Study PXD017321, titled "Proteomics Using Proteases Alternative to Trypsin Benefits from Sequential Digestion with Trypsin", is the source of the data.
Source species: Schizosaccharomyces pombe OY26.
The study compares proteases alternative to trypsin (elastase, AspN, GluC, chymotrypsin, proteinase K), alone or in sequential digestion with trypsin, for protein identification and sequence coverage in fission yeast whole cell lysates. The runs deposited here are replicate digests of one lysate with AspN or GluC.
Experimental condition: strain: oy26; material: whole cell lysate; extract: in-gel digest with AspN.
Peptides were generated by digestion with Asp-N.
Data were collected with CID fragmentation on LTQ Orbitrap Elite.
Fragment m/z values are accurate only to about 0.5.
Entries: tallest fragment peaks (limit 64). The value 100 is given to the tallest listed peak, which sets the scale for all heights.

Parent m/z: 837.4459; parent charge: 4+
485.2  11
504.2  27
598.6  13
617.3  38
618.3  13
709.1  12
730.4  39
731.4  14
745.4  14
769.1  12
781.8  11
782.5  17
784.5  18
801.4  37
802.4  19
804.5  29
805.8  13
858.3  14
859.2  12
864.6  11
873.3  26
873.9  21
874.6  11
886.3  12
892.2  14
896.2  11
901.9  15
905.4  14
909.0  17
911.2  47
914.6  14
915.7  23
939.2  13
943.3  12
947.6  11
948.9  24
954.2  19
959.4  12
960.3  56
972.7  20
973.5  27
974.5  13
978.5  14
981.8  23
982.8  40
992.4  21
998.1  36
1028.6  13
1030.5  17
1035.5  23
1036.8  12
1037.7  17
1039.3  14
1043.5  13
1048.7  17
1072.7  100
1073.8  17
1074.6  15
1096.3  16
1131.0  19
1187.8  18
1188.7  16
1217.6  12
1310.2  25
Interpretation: DQINPEIKRWFAFAVEKC[Carbamidomethyl]AELAILTKAAN - 99%
Modified residues: carbamidomethylation on C18
Precursor error: +0.0 ppm
Backbone bonds with an ion: 7 of 28
Protein: Probable 5-methyltetrahydropteroyltriglutamate--homocysteine methyltransferase (met26, Q9UT19)
Species: Schizosaccharomyces pombe
Neutral mass: 3345.754 Da
Order not shown by the fragments: D1-F11, A12-A19, T25-N29
Labelled peaks:
y5	504.2
y6	617.3
y6 iso1	618.3
y7	730.4
y7 iso1	731.4
y8	801.4
y8 iso1	802.4
b23+++	911.2
y9	914.6
y18++	960.3
y10	1043.5